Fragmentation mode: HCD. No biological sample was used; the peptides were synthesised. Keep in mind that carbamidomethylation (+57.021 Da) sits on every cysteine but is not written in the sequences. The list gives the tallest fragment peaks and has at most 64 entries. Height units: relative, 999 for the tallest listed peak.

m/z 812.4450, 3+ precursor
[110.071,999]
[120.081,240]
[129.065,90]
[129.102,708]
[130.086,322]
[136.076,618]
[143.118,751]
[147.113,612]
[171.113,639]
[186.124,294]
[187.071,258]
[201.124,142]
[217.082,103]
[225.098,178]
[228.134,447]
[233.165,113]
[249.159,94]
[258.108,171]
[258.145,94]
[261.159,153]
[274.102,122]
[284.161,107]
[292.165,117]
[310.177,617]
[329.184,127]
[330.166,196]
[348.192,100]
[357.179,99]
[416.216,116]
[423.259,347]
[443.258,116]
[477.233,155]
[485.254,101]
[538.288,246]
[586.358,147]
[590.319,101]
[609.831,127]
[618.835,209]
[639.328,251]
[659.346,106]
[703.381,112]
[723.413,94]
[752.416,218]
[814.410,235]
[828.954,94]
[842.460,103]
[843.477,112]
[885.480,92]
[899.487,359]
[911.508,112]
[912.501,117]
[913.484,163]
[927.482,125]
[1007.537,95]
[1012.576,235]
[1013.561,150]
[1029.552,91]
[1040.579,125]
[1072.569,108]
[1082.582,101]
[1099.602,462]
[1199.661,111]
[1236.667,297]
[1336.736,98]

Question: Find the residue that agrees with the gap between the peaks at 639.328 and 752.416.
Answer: They sit 113.088 apart, and that matches leucine or isoleucine (L/I) (residue mass 113.084).

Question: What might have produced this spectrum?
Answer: VAGESGLGKSTLVHSLFLTDLYK (high, 99%)

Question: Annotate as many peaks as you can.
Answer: 110.07 imm H, 120.08 imm F, 129.07 internal AG, 129.10 y1-H2O, 130.09 y1-NH3, 136.08 imm Y, 143.12 a2, 147.11 y1, 171.11 b2, 186.12 internal GK, 187.07 internal GE, 201.12 internal SL, 217.08 internal ES, 225.10 internal HS, 228.13 b3, 233.17 internal LF-CO, 258.11 internal AGE, 258.15 internal SGL, 261.16 internal LF, 274.10 internal GES, 292.17 y2-H2O, 310.18 y2, 329.18 a4, 330.17 internal LTD, 348.19 internal SLF, 357.18 b4, 423.26 y3, 477.23 internal FLTD, 485.25 b11-H2O++, 538.29 y4, 609.83 y10-H2O++, 618.84 y10++, 639.33 y5, 703.38 b15-H2O++, 752.42 y6, 842.46 b17++, 899.49 y7, 911.51 y16++, 1012.58 y8, 1082.58 b12-H2O, 1099.60 y9, 1199.66 b13, 1236.67 y10, 1336.74 b14

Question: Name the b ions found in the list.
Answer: b2, b3, b4, b13, b14 and b17.

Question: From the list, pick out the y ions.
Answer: y1, y2, y3, y4, y5, y6, y7, y8, y9, y10 and y16.